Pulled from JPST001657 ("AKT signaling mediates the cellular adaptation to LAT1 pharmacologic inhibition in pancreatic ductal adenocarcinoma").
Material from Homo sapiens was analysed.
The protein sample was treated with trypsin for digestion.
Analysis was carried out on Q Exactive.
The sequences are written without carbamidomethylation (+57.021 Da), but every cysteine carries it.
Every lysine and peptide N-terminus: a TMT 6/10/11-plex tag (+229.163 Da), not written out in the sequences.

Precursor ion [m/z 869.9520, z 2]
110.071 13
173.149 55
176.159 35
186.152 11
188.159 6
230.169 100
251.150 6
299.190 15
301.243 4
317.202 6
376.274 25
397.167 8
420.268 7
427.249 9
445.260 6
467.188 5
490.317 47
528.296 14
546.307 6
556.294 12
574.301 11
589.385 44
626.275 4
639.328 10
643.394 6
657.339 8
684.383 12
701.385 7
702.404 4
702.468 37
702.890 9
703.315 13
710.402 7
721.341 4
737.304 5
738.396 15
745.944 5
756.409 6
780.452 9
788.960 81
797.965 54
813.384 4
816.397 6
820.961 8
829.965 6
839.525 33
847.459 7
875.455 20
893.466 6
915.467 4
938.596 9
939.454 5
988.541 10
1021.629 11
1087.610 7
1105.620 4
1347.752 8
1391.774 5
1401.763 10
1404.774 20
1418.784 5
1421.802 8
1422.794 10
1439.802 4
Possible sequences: {"S(+79.97)QEM(+15.99)VHLVNK": "99%"}
Mods: phosphorylation on S1 and oxidation on M4
Formula: C66[13C]8H126N17[15N]2O24PS
Calculated monoisotopic mass: 1737.8891 Da
Precursor error: +0.2 ppm
From protein: CD44 antigen (CD44, P16070)
Position in protein: 706-715
Peak identities:
110.071 imm H
230.169 intact tag
376.274 y(1)
397.167 b(1)
420.268 y(5)²⁺
427.249 b(2)-H3PO4
490.317 y(2)
556.294 b(3)-H3PO4
589.385 y(3)
626.275 a(3)
702.468 y(4)
737.304 b(4)-CH4SO
820.961 p-H3PO4²⁺
839.525 y(5)
938.596 y(6)
939.454 b(6)-H3PO4
1021.629 y(7)-CH4SO